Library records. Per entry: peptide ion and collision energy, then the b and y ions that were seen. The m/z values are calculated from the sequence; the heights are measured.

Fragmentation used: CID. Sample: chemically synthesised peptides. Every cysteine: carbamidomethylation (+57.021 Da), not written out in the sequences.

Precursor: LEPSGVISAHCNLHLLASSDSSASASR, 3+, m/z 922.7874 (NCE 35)
> 583.309:59 <b6>
> 665.321:235 <y7>
> 694.842:118 <y14^2>
> 751.384:59 <y15^2>
> 758.372:294 <b14^2>
> 780.348:176 <y8>
> 814.914:529 <b15^2>
> 867.380:235 <y9>
> 871.456:529 <b16^2>
> 888.421:118 <y17^2>
> 906.975:235 <b17^2>
> 950.491:118 <b18^2>
> 954.412:471 <y10>
> 956.950:176 <y18^2>
> 992.469:176 <y19^2>
> 1025.449:471 <y11>
> 1035.985:588 <y20^2>
> 1051.520:176 <b20^2>
> 1092.527:588 <y21^2>
> 1138.533:412 <y12>
> 1142.061:118 <y22^2>
> 1170.572:118 <y23^2>
> 1174.071:59 <b23^2>
> 1214.088:118 <y24^2>
> 1251.618:176 <y13>
> 1253.106:118 <b25^2>
> 1262.614:1000 <y25^2>

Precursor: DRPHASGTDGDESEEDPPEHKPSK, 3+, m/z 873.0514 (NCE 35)
> 331.198:80 <y3>
> 411.696:50 <b8^2>
> 459.293:20 <y4>
> 460.253:1000 <y8^2>
> 555.234:30 <b11^2>
> 577.284:10 <b5>
> 596.352:50 <y5>
> 619.755:30 <b12^2>
> 663.271:40 <b13^2>
> 721.338:30 <b7>
> 725.394:40 <y6>
> 727.793:20 <b14^2>
> 754.847:60 <y13^2>
> 792.314:230 <b15^2>
> 822.385:110 <b8>
> 840.871:280 <y15^2>
> 849.827:730 <b16^2>
> 919.500:680 <y8>
> 937.412:150 <b9>
> 994.434:20 <b10>
> 1011.401:90 <b19^2>
> 1034.526:50 <y9>
> 1056.454:10 <y20^2>
> 1079.931:50 <b20^2>
> 1109.461:120 <b11>
> 1143.978:230 <b21^2>
> 1163.569:50 <y10>
> 1173.510:110 <y22^2>
> 1238.503:40 <b12>
> 1583.620:50 <b15>
> 1680.735:40 <y15>
> 1698.647:560 <b16>

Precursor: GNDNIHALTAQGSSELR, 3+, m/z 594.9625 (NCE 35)
> 287.099:10 <b3>
> 288.203:150 <y2>
> 388.698:200 <y7^2>
> 401.142:30 <b4>
> 417.246:70 <y3>
> 418.206:60 <b8^2>
> 424.217:110 <y8^2>
> 468.730:90 <b9^2>
> 474.741:150 <y9^2>
> 504.278:470 <y4>
> 514.226:40 <b5>
> 531.283:20 <y10^2>
> 566.801:20 <y11^2>
> 568.278:520 <b11^2>
> 635.331:90 <y12^2>
> 640.305:60 <b13^2>
> 648.331:1000 <y6>
> 651.284:40 <b6>
> 683.821:40 <b14^2>
> 691.873:20 <y13^2>
> 722.322:30 <b7>
> 748.342:120 <b15^2>
> 776.390:320 <y7>
> 804.884:30 <b16^2>
> 806.408:160 <y15^2>
> 835.406:180 <b8>
> 847.427:70 <y8>
> 936.453:120 <b9>
> 948.474:60 <y9>
> 1007.490:130 <b10>
> 1135.549:10 <b11>

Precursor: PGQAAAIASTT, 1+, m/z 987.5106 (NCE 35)
> 283.140:110 <b3>
> 354.177:160 <b4>
> 425.214:190 <b5>
> 496.251:590 <b6>
> 563.304:20 <y6>
> 609.336:940 <b7>
> 634.341:30 <y7>
> 680.373:1000 <b8>
> 705.378:20 <y8>
> 767.405:420 <b9>
> 833.436:180 <y9>
> 868.452:290 <b10>

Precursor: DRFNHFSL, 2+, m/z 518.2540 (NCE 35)
> 219.134:80 <y2>
> 272.135:10 <b2>
> 335.656:380 <b5^2>
> 366.202:80 <y3>
> 409.191:740 <b6^2>
> 419.204:10 <b3>
> 452.707:1000 <b7^2>
> 460.741:250 <y7^2>
> 503.261:40 <y4>
> 533.247:80 <b4>
> 670.306:580 <b5>
> 764.373:10 <y6>
> 817.374:120 <b6>

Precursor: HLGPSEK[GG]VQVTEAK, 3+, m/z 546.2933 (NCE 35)
> 203.116:10 <b4^2>
> 218.150:130 <y2>
> 246.632:10 <b5^2>
> 251.150:140 <b2>
> 274.158:10 <y5^2>
> 308.172:30 <b3>
> 311.153:20 <b6^2>
> 338.187:70 <y6^2>
> 347.193:50 <y3>
> 387.721:80 <y7^2>
> 405.224:40 <b4>
> 432.222:290 <b7^2>
> 448.240:310 <y4>
> 481.756:310 <b8^2>
> 492.257:90 <b5>
> 508.790:1000 <y8^2>
> 547.309:10 <y5>
> 573.312:60 <y9^2>
> 595.320:180 <b10^2>
> 616.828:70 <y10^2>
> 621.299:300 <b6>
> 645.844:70 <b11^2>
> 665.354:80 <y11^2>
> 675.367:600 <y6>
> 693.865:250 <y12^2>
> 710.365:280 <b12^2>
> 745.884:180 <b13^2>
> 750.407:160 <y13^2>
> 774.436:300 <y7>
> 863.437:120 <b7>
> 962.505:70 <b8>
> 1016.573:20 <y8>

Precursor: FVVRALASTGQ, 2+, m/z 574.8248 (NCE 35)
> 204.098:130 <y2>
> 247.144:40 <b2>
> 287.179:20 <b5^2>
> 305.146:160 <y3>
> 346.213:10 <b3>
> 392.178:470 <y4>
> 451.756:20 <y9^2>
> 463.215:430 <y5>
> 501.790:40 <b10^2>
> 502.314:110 <b4>
> 647.336:60 <y7>
> 686.435:650 <b6>
> 757.472:1000 <b7>
> 803.437:60 <y8>
> 844.504:340 <b8>
> 902.505:120 <y9>
> 945.552:360 <b9>
> 1001.574:40 <y10>
> 1002.573:310 <b10>